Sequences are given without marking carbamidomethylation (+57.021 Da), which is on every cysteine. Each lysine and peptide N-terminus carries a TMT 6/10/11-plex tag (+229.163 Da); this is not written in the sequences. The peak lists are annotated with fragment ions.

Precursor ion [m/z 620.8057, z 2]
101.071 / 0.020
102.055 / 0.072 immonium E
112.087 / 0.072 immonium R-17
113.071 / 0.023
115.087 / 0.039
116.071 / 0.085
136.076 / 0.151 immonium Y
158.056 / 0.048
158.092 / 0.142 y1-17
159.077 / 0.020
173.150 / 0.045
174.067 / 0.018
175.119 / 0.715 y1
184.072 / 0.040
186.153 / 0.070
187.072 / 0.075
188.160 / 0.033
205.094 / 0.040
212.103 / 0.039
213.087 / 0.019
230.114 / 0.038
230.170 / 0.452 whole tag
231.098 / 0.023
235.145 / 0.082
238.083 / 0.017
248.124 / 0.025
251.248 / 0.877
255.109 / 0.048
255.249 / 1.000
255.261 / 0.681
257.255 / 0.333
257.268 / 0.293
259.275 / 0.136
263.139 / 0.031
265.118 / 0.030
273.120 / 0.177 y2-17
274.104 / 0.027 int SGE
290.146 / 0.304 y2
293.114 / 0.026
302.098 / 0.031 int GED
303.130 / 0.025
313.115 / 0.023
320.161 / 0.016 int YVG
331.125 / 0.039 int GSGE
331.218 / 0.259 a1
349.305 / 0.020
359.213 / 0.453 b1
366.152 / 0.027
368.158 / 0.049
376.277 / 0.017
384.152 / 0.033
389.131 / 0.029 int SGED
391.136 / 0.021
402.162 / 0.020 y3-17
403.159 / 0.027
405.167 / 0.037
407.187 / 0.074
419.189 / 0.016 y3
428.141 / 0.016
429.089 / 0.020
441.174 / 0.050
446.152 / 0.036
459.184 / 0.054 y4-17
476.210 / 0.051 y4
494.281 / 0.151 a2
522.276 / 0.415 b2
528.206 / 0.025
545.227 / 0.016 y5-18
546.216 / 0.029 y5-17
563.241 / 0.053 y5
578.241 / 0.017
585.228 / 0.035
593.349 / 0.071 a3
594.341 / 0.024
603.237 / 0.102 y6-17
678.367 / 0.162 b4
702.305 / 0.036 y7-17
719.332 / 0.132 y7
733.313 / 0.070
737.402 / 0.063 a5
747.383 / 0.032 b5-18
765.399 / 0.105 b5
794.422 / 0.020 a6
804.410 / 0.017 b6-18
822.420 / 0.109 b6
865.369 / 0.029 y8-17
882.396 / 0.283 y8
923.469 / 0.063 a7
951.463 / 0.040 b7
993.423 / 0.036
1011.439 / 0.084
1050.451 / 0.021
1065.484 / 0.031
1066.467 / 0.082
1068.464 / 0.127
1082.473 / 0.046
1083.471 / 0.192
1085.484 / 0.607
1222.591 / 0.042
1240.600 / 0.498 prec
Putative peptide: EYVGSGEDR
Estimated probability: 0.99
Other possibilities: nothing close
Chemical formula: C49[13C]4H82N13[15N]O20
Theoretical neutral mass: 1239.5934 Da
Precursor error: +2.7 ppm
Bonds covered: 7 of 8
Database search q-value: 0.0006

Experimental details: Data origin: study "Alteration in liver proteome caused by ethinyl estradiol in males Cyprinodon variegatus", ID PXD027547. organism=Cyprinodon variegatus. Recorded for this sample: run type: fraction series; material: liver; sex: male; TMT mix: 5 ethinyl estradiol 100 ng/L pools and 5 solvent control (DMSO) pools; time: 7 days exposure. The enzyme used for digestion was trypsin. Source instrument: LTQ Orbitrap Elite.